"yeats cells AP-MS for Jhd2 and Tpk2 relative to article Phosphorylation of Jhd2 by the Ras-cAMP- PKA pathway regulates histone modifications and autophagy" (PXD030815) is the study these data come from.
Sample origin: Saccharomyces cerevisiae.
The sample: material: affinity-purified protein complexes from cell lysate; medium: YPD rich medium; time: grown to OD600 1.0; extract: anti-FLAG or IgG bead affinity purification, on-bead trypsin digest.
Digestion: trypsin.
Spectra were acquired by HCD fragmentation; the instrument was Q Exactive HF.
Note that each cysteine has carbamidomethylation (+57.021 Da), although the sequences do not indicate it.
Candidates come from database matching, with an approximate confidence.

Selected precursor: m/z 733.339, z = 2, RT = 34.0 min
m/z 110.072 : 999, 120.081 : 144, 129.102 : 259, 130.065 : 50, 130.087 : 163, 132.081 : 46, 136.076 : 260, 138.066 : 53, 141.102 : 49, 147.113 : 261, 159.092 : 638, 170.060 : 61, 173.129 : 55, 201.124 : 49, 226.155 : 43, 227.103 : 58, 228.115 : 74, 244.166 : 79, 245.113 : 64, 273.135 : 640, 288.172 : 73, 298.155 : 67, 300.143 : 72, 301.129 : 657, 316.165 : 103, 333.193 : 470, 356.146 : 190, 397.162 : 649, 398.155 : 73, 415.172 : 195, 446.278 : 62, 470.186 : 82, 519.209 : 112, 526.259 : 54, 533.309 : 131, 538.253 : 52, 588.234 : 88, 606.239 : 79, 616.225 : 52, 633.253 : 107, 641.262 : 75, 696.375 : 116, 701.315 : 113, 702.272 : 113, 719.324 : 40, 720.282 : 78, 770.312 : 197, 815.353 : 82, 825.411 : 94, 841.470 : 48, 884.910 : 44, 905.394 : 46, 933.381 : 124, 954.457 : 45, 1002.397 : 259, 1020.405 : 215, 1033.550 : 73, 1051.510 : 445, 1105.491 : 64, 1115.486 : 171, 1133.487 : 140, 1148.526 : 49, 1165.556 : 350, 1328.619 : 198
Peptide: HYNPEEYSIWK [50%] / HYNPEEYSLWK [50%]
Leucine and isoleucine cannot be told apart here.
Fragment ions, assuming the first:
* 110.072 = imm(H)
* 129.102 = y(1)-H2O
* 130.087 = y(1)-NH3
* 136.076 = imm(Y)
* 147.113 = y(1)
* 159.092 = imm(W)
* 173.129 = int(SI-CO)
* 201.124 = int(SI)
* 227.103 = int(PE)
* 273.135 = a(2)
* 301.129 = b(2)
* 316.165 = y(2)-NH3
* 333.193 = y(2)
* 356.146 = int(PEE)
* 397.162 = b(3)-H2O
* 415.172 = b(3)
* 446.278 = y(3)
* 470.186 = int(NPEE)
* 519.209 = int(PEEY)
* 526.259 = y(8)²⁺
* 533.309 = y(4)
* 606.239 = int(PEEYS)
* 641.262 = b(5)
* 696.375 = y(5)
* 719.324 = int(PEEYSI)
* 770.312 = b(6)
* 825.411 = y(6)
* 933.381 = b(7)
* 954.457 = y(7)
* 1002.397 = b(8)-H2O
* 1020.405 = b(8)
* 1051.510 = y(8)
* 1105.491 = a(9)
* 1115.486 = b(9)-H2O
* 1133.487 = b(9)
* 1148.526 = y(9)-NH3
* 1165.556 = y(9)
* 1328.619 = y(10)